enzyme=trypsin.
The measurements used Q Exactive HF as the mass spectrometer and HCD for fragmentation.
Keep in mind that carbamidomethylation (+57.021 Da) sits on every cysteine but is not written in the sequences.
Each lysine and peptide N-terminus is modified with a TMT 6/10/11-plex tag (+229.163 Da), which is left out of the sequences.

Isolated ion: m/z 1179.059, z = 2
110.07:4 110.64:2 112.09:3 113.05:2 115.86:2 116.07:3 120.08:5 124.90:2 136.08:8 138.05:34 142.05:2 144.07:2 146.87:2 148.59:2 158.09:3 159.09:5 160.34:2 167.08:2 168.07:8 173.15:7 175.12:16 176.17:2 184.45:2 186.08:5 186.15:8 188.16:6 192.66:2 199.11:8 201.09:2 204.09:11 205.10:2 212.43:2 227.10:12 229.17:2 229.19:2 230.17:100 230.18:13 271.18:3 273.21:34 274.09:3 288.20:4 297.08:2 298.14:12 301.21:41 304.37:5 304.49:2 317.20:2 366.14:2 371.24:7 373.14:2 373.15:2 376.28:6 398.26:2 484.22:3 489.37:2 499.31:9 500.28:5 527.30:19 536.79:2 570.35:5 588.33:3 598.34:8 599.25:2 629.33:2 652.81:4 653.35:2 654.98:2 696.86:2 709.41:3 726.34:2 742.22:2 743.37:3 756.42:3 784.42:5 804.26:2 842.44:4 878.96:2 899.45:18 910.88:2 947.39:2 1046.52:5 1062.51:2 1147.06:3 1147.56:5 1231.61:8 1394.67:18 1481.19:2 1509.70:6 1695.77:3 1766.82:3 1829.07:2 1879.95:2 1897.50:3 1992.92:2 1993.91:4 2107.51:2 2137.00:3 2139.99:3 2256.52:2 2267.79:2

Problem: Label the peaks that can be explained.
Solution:
  175.12 y1 +R
  288.20 y2 +I
  301.21 b1 +A
  398.26 b2 +P
  527.30 b3 +E
  598.34 b4 +A
  784.42 b5 +W
  899.45 b6 +D
  1062.51 b7 +Y
  158.09 y1-NH3
  271.18 y2-NH3
  371.24 y3-CH4SO
  500.28 y4-CH4SO
  629.33 y5-CH4SO
  743.37 y6-CH4SO
  842.44 y7-CH4SO
  1046.52 y9-CH4SO
  1231.61 y11-CH4SO
  1394.67 y12-CH4SO
  1509.70 y13-CH4SO
  1695.77 y14-CH4SO
  1766.82 y15-CH4SO
  1992.92 y17-CH4SO
  273.21 a1
  499.31 a3
  570.35 a4
  756.42 a5
  1147.06 prec-CH4SO²⁺
  298.14 internal-PEA
  373.14 internal-NEE
  373.15 internal-AWD
  484.22 internal-PEAW
  599.25 internal-PEAWD
  112.09 immonium R-NH3
  120.08 immonium F
  136.08 immonium Y
  159.09 immonium W
  230.17 tag ion
  1147.56 prec-CH4SO²⁺ 13C
  1993.91 y17-CH4SO 13C

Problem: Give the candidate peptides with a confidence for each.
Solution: APEAWDYGQGFVNEEM[Oxidation]IR, 99%

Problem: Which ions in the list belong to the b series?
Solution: b1, b2, b3, b4, b5, b6 and b7.

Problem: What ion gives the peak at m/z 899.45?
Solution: Peak m/z 899.45 -> b6: the first 6 residues (APEAWD), charge 1+.

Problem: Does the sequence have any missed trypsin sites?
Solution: It has none.